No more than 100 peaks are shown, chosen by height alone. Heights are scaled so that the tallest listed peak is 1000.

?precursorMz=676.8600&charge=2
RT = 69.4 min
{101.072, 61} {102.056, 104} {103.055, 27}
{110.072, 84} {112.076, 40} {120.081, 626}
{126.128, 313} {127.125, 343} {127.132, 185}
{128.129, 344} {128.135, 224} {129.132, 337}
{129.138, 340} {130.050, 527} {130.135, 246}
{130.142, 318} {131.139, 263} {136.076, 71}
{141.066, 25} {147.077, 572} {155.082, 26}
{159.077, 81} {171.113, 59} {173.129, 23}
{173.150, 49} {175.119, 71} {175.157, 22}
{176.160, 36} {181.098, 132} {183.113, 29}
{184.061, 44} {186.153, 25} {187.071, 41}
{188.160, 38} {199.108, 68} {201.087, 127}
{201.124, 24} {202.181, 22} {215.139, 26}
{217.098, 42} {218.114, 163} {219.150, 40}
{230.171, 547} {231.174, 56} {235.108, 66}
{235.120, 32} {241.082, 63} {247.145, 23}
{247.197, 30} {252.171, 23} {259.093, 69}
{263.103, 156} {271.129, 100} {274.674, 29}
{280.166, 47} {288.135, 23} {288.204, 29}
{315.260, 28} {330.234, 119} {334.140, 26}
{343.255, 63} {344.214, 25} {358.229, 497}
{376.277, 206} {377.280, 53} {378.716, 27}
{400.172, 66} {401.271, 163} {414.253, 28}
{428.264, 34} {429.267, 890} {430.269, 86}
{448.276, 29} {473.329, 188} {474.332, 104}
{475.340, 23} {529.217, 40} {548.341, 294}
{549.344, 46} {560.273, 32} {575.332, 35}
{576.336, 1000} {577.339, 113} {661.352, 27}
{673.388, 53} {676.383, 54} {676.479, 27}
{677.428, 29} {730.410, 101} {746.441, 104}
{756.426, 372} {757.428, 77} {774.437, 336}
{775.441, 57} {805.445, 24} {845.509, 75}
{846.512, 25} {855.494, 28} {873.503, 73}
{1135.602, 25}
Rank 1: [+229.1629]-QAFPTVFDAQ
P(correct): 0.99
Other possibilities: nothing close
PTMs: a TMT 6/10/11-plex tag on the N-terminus | Mass error: +5.9 ppm | Matched intensity: 78% | Bonds covered: 8 of 9 | Source protein: Sialidase-2 (Neu2, Q9JMH3) | Measured neutral mass: 1351.705 Da
Peak assignments: 576.336 (b3); 429.267 (b2); 120.081 (F immonium); 147.077 (y1); 230.171 (cleaved tag); 358.229 (b1); 756.426 (b5-H2O); 128.129 (reporter); 127.125 (reporter); 129.138 (reporter); 129.132 (reporter); 774.437 (b5); 130.142 (reporter); 126.128 (reporter); 548.341 (a3); 131.139 (reporter); 130.135 (reporter); 128.135 (reporter); 127.132 (reporter); 401.271 (a2); 218.114 (y2); 263.103 (internal FD); 181.098 (internal PT-H2O); 201.087 (y2-NH3); 330.234 (a1); 577.339 (b3 13C); 746.441 (a5); 430.269 (b2 13C); 159.077 (internal DA-CO); 757.428 (b5-H2O 13C); 845.509 (a6); 873.503 (b6); 199.108 (internal PT); 235.108 (internal FD-CO); 101.072 (Q immonium); 171.113 (internal PT-CO); 775.441 (b5 13C); 231.174 (cleaved tag 13C); 673.388 (b4); 549.344 (a3 13C); 187.071 (internal DA); 219.150 (internal VF-CO); 560.273 (internal PTVFD); 183.113 (internal TV-H2O); 855.494 (b6-H2O); 334.140 (internal FDA); 846.512 (a6 13C); 1135.602 (b8); 201.124 (internal TV); 247.145 (internal VF); 173.129 (internal TV-CO)

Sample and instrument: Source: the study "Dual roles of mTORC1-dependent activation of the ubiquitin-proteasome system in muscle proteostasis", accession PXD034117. Organism(s): Mus musculus. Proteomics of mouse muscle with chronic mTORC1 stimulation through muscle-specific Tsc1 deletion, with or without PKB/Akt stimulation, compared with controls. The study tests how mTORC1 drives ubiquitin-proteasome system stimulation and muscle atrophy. Experimental condition: material: skeletal muscle. Proteins were cut into peptides with trypsin. Analysis was carried out on Q Exactive HF.